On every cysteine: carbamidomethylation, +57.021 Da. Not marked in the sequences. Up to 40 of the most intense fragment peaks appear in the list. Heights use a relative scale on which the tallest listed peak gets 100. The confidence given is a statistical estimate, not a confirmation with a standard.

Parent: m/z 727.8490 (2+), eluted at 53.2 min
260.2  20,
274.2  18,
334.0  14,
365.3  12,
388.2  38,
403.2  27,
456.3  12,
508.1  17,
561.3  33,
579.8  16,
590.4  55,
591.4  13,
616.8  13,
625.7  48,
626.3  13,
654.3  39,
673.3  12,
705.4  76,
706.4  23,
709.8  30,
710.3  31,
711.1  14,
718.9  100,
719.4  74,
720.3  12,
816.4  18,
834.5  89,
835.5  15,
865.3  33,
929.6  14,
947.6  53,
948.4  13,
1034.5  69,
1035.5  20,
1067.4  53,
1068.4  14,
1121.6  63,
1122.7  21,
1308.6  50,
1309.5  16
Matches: {"FGESSLEDSDKLK": "firm, 99%"}
PTMs: none
Chemical formula: C62H99N15O25
Mass error: -7.0 ppm
Explained intensity: 80%
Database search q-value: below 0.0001
Protein match: DUF6815 domain-containing protein (AB1Y20_007613, A0AB34IVD7)
Location: 238-250
Protein's organism: Prymnesium parvum
Neutral mass: 1453.683 Da
Order not shown by the fragments: S9-D10
Annotated peaks: 260.2 [y2]; 334.0 [b3]; 388.2 [y3]; 403.2 [b4-H2O]; 508.1 [b5]; 561.3 [y10++]; 590.4 [y5]; 591.4 [y5 13C]; 616.8 [y11-H2O++]; 625.7 [y11++]; 654.3 [y12++]; 705.4 [y6]; 706.4 [y6 13C]; 718.9 [precursor-H2O++]; 816.4 [y7-H2O]; 834.5 [y7]; 835.5 [y7 13C]; 865.3 [b8]; 947.6 [y8]; 948.4 [y8 13C]; 1034.5 [y9]; 1035.5 [y9 13C]; 1067.4 [b10]; 1068.4 [b10 13C]; 1121.6 [y10]; 1122.7 [y10 13C]; 1308.6 [b12]; 1309.5 [b12 13C]

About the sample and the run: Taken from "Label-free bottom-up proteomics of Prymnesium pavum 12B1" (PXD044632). The sample was taken from Prymnesium parvum. Recorded for this sample: strain: 12B1; material: lyophilized cell pellet; extract: tryptic peptides (urea/SDS lysate). Protease for the digest: trypsin. Spectra were acquired by CID fragmentation; the instrument was Orbitrap Fusion. Expect fragment mass errors of up to 0.5 m/z.